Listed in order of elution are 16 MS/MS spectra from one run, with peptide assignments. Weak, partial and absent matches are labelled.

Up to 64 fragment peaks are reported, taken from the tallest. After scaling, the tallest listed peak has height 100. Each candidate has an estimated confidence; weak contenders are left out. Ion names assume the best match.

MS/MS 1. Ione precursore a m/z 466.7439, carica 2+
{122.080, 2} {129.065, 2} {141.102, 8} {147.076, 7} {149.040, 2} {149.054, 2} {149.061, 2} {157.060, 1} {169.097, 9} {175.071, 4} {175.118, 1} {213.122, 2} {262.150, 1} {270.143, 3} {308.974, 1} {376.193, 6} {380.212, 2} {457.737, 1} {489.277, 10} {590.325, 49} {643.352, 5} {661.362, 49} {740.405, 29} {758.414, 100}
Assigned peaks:
| m/z | ion |
|---|---|
| 141.102 | PA-CO internal |
| 147.076 | a2 |
| 157.060 | b2-H2O |
| 169.097 | PA internal |
| 175.071 | b2 |
| 175.118 | y1 |
| 262.150 | y2 |
| 270.143 | PAT internal |
| 376.193 | y3 |
| 457.737 | prec-H2O^2+ |
| 489.277 | y4 |
| 590.325 | y5 |
| 643.352 | y6-H2O |
| 661.362 | y6 |
| 740.405 | y7-H2O |
| 758.414 | y7 |
Candidate: SSPATLNSR (prob. 0.99)
Chemical formula: C37H65N13O15 | Explained intensity: 95% | Bonds covered: 7 of 8 | From protein: Trypsin (P00761) | Residues the ladder does not order: none

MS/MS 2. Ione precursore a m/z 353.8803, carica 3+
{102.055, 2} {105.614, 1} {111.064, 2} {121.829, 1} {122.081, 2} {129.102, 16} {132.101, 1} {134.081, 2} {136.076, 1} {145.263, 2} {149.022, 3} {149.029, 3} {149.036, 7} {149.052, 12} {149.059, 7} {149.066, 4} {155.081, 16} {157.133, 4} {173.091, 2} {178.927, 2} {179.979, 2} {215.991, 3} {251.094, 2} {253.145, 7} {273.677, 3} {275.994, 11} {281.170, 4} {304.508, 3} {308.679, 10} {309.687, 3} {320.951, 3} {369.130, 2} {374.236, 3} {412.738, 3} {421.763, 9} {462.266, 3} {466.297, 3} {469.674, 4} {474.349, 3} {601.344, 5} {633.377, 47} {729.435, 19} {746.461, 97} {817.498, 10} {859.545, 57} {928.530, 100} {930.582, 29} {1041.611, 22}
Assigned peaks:
| m/z | ion |
|---|---|
| 102.055 | a1 |
| 132.101 | y1 |
| 173.091 | a2 |
| 309.687 | y5^2+ |
| 412.738 | b7-NH3^2+ |
| 421.763 | y7-NH3^2+ |
| 462.266 | y4 |
| 601.344 | y5-NH3 |
| 729.435 | y6-NH3 |
| 746.461 | y6 |
| 859.545 | y7 |
| 928.530 | b8 |
| 930.582 | y8 |
Candidate: EAIKRSRSL (prob. 0.95)
Chemical formula: C44H82N16O14 | Explained intensity: 60% | Bonds covered: 6 of 8 | From protein: IQ motif and SEC7 domain-containing protein 1 (IQSEC1, Q6DN90) | Residues the ladder does not order: S6-S8

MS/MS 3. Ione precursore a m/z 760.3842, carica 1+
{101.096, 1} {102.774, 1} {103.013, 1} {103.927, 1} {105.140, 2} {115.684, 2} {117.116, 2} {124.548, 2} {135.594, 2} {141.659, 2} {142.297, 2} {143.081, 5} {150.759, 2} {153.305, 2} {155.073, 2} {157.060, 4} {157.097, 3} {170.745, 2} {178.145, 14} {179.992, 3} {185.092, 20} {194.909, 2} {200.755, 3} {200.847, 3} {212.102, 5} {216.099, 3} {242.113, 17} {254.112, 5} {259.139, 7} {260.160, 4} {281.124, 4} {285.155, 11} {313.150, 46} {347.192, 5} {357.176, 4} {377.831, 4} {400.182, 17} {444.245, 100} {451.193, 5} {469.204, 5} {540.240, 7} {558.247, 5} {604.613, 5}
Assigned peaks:
| m/z | ion |
|---|---|
| 143.081 | b2 |
| 216.099 | SGA internal |
| 242.113 | PSG internal |
| 260.160 | y3 |
| 313.150 | PSGA internal |
| 347.192 | y4 |
| 444.245 | y5 |
| 540.240 | b7-H2O |
| 558.247 | b7 |
Candidate: AASSPSGAL (prob. 0.90)
Chemical formula: C31H53N9O13 | Explained intensity: 56% | Bonds covered: 5 of 8 | From protein: Mediator of RNA polymerase II transcription subunit 14 (MED14, O60244) | Residues the ladder does not order: A8-L9

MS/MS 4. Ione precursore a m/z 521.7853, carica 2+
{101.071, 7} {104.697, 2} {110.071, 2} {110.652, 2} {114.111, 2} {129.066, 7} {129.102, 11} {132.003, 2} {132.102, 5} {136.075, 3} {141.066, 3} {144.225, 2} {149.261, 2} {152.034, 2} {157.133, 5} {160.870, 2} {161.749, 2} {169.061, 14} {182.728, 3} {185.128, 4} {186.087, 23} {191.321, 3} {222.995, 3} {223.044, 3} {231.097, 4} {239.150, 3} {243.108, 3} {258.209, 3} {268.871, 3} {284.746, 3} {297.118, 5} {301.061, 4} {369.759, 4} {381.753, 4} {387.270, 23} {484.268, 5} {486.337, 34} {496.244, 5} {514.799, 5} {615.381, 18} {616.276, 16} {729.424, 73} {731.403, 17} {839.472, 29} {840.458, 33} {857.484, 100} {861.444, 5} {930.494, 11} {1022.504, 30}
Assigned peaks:
| m/z | ion |
|---|---|
| 101.071 | immonium Q |
| 132.102 | y1 |
| 169.061 | b2-NH3 |
| 186.087 | b2 |
| 243.108 | QN internal |
| 297.118 | b3-NH3 |
| 387.270 | y3 |
| 484.268 | y8-H2O^2+ |
| 486.337 | y4 |
| 615.381 | y5 |
| 729.424 | y6 |
| 839.472 | y7-H2O |
| 840.458 | y7-NH3 |
| 857.484 | y7 |
Candidate: GQQNEVRVL (prob. 0.98)
Chemical formula: C43H75N15O15 | Explained intensity: 67% | Bonds covered: 6 of 8 | Residues the ladder does not order: G1-Q2, R7-V8

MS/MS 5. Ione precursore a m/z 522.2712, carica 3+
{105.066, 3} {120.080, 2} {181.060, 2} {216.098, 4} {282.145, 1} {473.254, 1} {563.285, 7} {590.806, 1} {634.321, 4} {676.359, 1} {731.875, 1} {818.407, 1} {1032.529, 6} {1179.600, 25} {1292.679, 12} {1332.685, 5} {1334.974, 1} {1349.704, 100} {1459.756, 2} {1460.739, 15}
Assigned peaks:
| m/z | ion |
|---|---|
| 120.080 | immonium F |
| 216.098 | b2 |
| 473.254 | y8^2+ |
| 1032.529 | y9 |
| 1179.600 | y10 |
| 1292.679 | y11 |
| 1332.685 | y12-NH3 |
| 1349.704 | y12 |
| 1459.756 | y13-H2O |
| 1460.739 | y13-NH3 |
Candidate: SQGIFSSRTFHRAA (prob. 0.90)
Chemical formula: C68H105N23O20 | Explained intensity: 88% | Bonds covered: 5 of 13 | From protein: Secretory carrier-associated membrane protein 2 (SCAMP2, O15127) | Residues the ladder does not order: S1-Q2, S7-A14

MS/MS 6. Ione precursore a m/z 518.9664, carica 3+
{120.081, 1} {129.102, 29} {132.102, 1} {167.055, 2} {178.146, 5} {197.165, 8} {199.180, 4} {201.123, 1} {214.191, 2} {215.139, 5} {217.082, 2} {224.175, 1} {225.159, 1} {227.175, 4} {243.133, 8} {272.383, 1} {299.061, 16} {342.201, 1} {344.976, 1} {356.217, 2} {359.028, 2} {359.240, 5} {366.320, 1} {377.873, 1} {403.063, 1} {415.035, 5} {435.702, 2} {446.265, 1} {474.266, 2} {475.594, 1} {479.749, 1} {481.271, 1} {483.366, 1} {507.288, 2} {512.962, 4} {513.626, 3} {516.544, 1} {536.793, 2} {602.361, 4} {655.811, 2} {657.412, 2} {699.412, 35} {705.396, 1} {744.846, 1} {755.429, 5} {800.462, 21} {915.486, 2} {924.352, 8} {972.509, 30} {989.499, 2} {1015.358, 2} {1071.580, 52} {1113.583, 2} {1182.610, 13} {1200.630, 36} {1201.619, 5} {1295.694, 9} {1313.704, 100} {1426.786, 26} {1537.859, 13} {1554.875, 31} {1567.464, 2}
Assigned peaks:
| m/z | ion |
|---|---|
| 132.102 | y1 |
| 199.180 | II-CO internal |
| 214.191 | a2 |
| 215.139 | IE-CO internal |
| 217.082 | DT internal |
| 224.175 | b2-H2O |
| 225.159 | b2-NH3 |
| 227.175 | II internal |
| 243.133 | IE internal |
| 342.201 | IEV internal |
| 356.217 | IIE internal |
| 359.240 | y3 |
| 474.266 | y4 |
| 512.962 | prec-H2O^3+ |
| 602.361 | y5 |
| 699.412 | y6 |
| 755.429 | b7 |
| 800.462 | y7 |
| 915.486 | y8 |
| 972.509 | y9 |
| 1071.580 | y10 |
| 1182.610 | y11-H2O |
| 1200.630 | y11 |
| 1295.694 | y12-H2O |
| 1313.704 | y12 |
| 1426.786 | y13 |
| 1554.875 | prec |
Candidate: KIIEVGDTPKDRAL (prob. 0.99)
Chemical formula: C68H119N19O22 | Explained intensity: 76% | Bonds covered: 12 of 13 | Residues the ladder does not order: R12-A13

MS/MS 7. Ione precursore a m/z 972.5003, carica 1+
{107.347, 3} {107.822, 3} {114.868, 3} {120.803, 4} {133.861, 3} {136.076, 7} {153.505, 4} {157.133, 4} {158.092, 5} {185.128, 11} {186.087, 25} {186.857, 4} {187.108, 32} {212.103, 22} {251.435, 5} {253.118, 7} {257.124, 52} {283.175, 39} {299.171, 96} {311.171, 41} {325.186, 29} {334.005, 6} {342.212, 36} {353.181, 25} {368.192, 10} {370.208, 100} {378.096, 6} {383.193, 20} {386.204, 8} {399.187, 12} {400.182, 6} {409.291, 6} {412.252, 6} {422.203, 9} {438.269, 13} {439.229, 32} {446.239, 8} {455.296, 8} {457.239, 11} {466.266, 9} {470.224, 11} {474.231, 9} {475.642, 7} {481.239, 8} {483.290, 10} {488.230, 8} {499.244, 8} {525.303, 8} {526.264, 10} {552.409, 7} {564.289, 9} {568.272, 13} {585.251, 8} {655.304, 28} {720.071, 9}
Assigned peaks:
| m/z | ion |
|---|---|
| 157.133 | a2 |
| 185.128 | b2 |
| 187.108 | y2 |
| 257.124 | ANA internal |
| 299.171 | b3 |
| 342.212 | a4 |
| 370.208 | b4 |
| 386.204 | NALS internal |
| 455.296 | a5 |
| 466.266 | b5-NH3 |
| 483.290 | b5 |
Candidate: IANALSSEPA (prob. 0.50); else ANAIEEVNL (prob. 0.35); else anything else (prob. 0.15)
More than one peptide fits the precursor and some of the fragments.

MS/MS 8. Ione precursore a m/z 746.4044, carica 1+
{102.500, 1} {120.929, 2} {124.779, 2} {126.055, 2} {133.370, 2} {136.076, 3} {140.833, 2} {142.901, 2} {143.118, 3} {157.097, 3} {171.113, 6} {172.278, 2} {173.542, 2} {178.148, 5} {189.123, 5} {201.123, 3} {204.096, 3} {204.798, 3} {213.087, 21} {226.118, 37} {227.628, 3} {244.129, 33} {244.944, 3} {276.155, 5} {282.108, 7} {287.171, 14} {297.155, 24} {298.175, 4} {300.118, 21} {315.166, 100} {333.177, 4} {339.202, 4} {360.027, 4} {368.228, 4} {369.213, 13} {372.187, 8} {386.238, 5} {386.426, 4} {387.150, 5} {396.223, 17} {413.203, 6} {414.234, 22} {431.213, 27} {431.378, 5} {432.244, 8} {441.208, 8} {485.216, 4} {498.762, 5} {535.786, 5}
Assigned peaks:
| m/z | ion |
|---|---|
| 157.097 | VG internal |
| 171.113 | y2-H2O |
| 189.123 | y2 |
| 244.129 | b3 |
| 276.155 | y3 |
| 287.171 | a4 |
| 297.155 | b4-H2O |
| 315.166 | b4 |
| 333.177 | y4 |
| 386.238 | a5 |
| 396.223 | b5-H2O |
| 414.234 | b5 |
| 432.244 | y5 |
Candidate: GSVAVGSGL (prob. 0.95)
Chemical formula: C31H55N9O12 | Explained intensity: 51% | Bonds covered: 5 of 8 | From protein: Nucleoporin Nup37 (NUP37, Q8NFH4) | Residues the ladder does not order: G1-V3, G8-L9

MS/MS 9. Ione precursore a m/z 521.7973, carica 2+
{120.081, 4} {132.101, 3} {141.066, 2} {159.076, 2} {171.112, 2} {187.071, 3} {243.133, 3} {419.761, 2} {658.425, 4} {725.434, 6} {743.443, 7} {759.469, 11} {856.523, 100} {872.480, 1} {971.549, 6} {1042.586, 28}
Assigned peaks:
| m/z | ion |
|---|---|
| 132.101 | y1 |
| 159.076 | a2 |
| 187.071 | b2 |
| 243.133 | y2-H2O |
| 419.761 | y7-H2O^2+ |
| 658.425 | y5 |
| 759.469 | y6 |
| 856.523 | y7 |
| 971.549 | y8 |
| 1042.586 | prec |
Candidate: ADPTKRLEL (prob. 0.95)
Chemical formula: C45H79N13O15 | Explained intensity: 88% | Bonds covered: 5 of 8 | From protein: General transcription factor 3C polypeptide 5 (GTF3C5, Q9Y5Q8) | Residues the ladder does not order: K5-E8

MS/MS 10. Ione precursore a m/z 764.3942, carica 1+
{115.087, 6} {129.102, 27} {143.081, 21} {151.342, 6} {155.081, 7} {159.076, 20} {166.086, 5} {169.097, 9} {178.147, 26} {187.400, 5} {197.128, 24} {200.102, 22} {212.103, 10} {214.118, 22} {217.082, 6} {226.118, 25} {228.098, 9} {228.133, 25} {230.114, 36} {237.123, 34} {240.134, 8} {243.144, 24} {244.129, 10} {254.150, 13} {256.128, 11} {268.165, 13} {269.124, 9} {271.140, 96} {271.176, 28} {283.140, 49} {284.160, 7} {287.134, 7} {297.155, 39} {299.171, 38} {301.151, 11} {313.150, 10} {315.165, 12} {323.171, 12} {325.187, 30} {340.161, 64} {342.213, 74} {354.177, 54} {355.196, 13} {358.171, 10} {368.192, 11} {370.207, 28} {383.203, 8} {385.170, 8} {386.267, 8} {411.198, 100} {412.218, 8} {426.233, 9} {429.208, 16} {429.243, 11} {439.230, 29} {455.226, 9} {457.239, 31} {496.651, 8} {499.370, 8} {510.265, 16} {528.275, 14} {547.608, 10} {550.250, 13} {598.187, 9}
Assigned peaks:
| m/z | ion |
|---|---|
| 115.087 | a2 |
| 143.081 | b2 |
| 166.086 | y1 |
| 200.102 | AAG internal |
| 212.103 | SAA-H2O internal |
| 214.118 | b3 |
| 226.118 | GVS-H2O internal |
| 228.133 | AGV internal |
| 230.114 | SAA internal |
| 237.123 | y2 |
| 243.144 | a4 |
| 244.129 | GVS internal |
| 271.140 | b4 |
| 299.171 | AAGV internal |
| 315.165 | AGVS internal |
| 342.213 | a5 |
| 370.207 | b5 |
| 429.243 | a6 |
| 439.230 | b6-H2O |
| 457.239 | b6 |
| 510.265 | b7-H2O |
| 528.275 | b7 |
Candidate: AAAGVSAAF (prob. 0.80); else VNTNVAF (prob. 0.15)
More than one peptide fits the precursor and some of the fragments.

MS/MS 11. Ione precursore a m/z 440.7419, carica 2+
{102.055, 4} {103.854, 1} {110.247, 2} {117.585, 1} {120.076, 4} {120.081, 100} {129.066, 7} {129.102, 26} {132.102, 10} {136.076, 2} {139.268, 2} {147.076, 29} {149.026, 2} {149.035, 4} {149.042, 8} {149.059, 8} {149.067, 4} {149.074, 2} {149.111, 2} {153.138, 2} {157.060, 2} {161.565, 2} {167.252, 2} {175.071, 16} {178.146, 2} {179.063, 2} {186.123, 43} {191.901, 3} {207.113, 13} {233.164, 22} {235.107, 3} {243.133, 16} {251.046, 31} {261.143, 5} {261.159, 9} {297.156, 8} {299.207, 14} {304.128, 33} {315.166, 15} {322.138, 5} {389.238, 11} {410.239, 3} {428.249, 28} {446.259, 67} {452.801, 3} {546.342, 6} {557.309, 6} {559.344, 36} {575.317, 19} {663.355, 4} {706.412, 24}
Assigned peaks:
| m/z | ion |
|---|---|
| 102.055 | immonium E |
| 120.081 | immonium F |
| 132.102 | y1 |
| 147.076 | a2 |
| 157.060 | b2-H2O |
| 175.071 | b2 |
| 186.123 | GK internal |
| 207.113 | SF-CO internal |
| 233.164 | FL-CO internal |
| 235.107 | SF internal |
| 243.133 | y2-H2O |
| 261.143 | y2 |
| 261.159 | FL internal |
| 297.156 | GKE-H2O internal |
| 299.207 | LGK internal |
| 304.128 | b3-H2O |
| 315.166 | GKE internal |
| 322.138 | b3 |
| 389.238 | y3 |
| 428.249 | y4-H2O |
| 446.259 | y4 |
| 559.344 | y5 |
| 706.412 | y6 |
Candidate: SSFLGKEL (prob. 0.98)
Chemical formula: C40H65N9O13 | Explained intensity: 76% | Bonds covered: 6 of 7 | From protein: Sentrin-specific protease 5 (SENP5, Q96HI0) | Residues the ladder does not order: none

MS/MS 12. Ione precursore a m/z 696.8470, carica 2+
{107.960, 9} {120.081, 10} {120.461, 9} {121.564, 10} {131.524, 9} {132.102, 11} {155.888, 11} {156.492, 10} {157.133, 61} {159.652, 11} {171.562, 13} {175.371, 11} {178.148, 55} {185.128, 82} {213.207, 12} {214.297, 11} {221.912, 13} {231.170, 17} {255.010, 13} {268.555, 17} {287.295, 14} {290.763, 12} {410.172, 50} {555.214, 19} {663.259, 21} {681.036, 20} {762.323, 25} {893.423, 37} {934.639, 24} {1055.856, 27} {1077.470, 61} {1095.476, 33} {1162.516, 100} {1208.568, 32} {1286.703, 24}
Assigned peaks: no assignments
Candidate: unassigned

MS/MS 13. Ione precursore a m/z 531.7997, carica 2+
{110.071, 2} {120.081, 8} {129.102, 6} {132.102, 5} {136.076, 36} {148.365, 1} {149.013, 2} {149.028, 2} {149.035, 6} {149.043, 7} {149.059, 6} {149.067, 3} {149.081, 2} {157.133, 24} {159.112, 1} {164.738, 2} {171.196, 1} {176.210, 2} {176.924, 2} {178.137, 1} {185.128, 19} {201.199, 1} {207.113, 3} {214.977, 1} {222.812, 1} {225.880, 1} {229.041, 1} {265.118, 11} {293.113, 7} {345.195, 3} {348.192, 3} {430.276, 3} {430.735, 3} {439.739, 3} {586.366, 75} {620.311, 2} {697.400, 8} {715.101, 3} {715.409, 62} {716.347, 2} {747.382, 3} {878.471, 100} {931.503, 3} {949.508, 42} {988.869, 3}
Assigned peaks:
| m/z | ion |
|---|---|
| 132.102 | y1 |
| 136.076 | immonium Y |
| 157.133 | a2 |
| 185.128 | b2 |
| 265.118 | YE-CO internal |
| 293.113 | YE internal |
| 348.192 | b3 |
| 430.276 | y4 |
| 430.735 | b8^2+ |
| 439.739 | y8^2+ |
| 586.366 | y6 |
| 697.400 | y7-H2O |
| 715.409 | y7 |
| 878.471 | y8 |
| 931.503 | b9 |
| 949.508 | y9 |
Candidate: LAYEGVRAAL (prob. 0.98)
Chemical formula: C48H79N13O14 | Explained intensity: 84% | Bonds covered: 7 of 9 | From protein: Transducin beta-like protein 3 (TBL3, Q12788) | Residues the ladder does not order: G5-V6, R7-A8

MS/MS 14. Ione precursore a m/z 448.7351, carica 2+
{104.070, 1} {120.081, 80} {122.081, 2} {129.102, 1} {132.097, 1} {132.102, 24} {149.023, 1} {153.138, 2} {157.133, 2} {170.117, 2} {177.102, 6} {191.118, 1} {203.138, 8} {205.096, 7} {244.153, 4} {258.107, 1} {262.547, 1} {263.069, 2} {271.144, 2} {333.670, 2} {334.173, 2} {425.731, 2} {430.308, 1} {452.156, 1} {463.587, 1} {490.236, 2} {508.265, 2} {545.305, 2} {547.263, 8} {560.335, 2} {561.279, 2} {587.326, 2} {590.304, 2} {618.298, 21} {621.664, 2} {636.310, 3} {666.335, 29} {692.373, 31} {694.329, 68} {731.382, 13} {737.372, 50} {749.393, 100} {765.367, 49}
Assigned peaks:
| m/z | ion |
|---|---|
| 120.081 | immonium F |
| 132.102 | y1 |
| 177.102 | a2 |
| 203.138 | y2 |
| 205.096 | b2 |
| 258.107 | GEA internal |
| 508.265 | b4 |
| 545.305 | y5 |
| 666.335 | a6 |
| 692.373 | y6 |
| 694.329 | b6 |
| 731.382 | y7-H2O |
| 737.372 | a7 |
| 749.393 | y7 |
| 765.367 | b7 |
Candidate: FGFRGEAL (prob. 0.95)
Chemical formula: C42H61N11O11 | Explained intensity: 86% | Bonds covered: 6 of 7 | Residues the ladder does not order: G5-E6

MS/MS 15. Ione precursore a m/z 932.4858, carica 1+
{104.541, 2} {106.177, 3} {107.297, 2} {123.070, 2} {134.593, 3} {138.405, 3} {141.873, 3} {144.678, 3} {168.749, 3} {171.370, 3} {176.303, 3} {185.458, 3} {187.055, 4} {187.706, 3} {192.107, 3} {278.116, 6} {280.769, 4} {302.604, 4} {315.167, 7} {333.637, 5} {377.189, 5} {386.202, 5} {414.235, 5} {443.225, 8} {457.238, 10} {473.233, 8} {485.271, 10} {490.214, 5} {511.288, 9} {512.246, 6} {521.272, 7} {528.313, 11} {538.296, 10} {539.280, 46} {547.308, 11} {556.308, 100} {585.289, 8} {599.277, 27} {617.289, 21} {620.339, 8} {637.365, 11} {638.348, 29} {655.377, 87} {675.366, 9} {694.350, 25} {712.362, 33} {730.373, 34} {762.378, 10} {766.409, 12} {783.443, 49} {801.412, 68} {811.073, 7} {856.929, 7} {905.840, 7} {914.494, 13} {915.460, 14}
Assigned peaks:
| m/z | ion |
|---|---|
| 278.116 | y2 |
| 377.189 | y3 |
| 443.225 | b4 |
| 528.313 | a5 |
| 538.296 | b5-H2O |
| 539.280 | b5-NH3 |
| 556.308 | b5 |
| 637.365 | b6-H2O |
| 638.348 | b6-NH3 |
| 655.377 | b6 |
| 766.409 | b7-NH3 |
| 783.443 | b7 |
| 915.460 | prec-NH3 |
Candidate: KENALVQM (prob. 0.85); else anything else (prob. 0.15)
Chemical formula: C39H69N11O13S | Explained intensity: 48% | Bonds covered: 4 of 7 | Residues the ladder does not order: K1-A4

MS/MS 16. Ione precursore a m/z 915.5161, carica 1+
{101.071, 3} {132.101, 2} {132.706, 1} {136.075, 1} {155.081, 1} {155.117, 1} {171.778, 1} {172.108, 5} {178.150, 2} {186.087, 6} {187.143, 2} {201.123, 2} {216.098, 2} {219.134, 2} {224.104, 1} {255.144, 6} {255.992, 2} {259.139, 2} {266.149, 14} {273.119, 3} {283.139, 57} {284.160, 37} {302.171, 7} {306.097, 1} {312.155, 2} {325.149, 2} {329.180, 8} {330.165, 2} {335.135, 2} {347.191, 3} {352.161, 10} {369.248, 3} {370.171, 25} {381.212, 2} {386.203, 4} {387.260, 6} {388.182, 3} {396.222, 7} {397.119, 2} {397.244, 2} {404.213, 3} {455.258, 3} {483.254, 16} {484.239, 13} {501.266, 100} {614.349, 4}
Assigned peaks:
| m/z | ion |
|---|---|
| 101.071 | immonium Q |
| 132.101 | y1 |
| 155.081 | PG internal |
| 186.087 | GQ internal |
| 201.123 | b2 |
| 216.098 | QS internal |
| 219.134 | y2 |
| 273.119 | GQS internal |
| 283.139 | PGQ internal |
| 302.171 | b3 |
| 329.180 | y3-H2O |
| 347.191 | y3 |
| 370.171 | PGQS internal |
| 386.203 | y4-H2O |
| 396.222 | LPGQ internal |
| 397.244 | b4-H2O |
| 404.213 | y4 |
| 483.254 | y5-H2O |
| 484.239 | y5-NH3 |
| 501.266 | y5 |
| 614.349 | y6 |
Candidate: LSTLPGQSL (prob. 0.99)
Chemical formula: C40H70N10O14 | Explained intensity: 70% | Bonds covered: 7 of 8 | From protein: DNA-directed RNA polymerase I subunit RPA1 (POLR1A, O95602) | Residues the ladder does not order: L1-S2

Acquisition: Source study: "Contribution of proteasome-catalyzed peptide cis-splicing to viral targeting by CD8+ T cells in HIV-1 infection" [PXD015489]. Organism(s): Homo sapiens. Sample details: strain: CD4.221 HLA-C*03:03 transfectant; material: B cell line cells; treatment: HIV-1 NL4-3 infection; extract: HLA class I-bound peptides (W6/32 immunoprecipitation). No digest: the peptides were measured without adding a protease. Instrument = Orbitrap Fusion Lumos.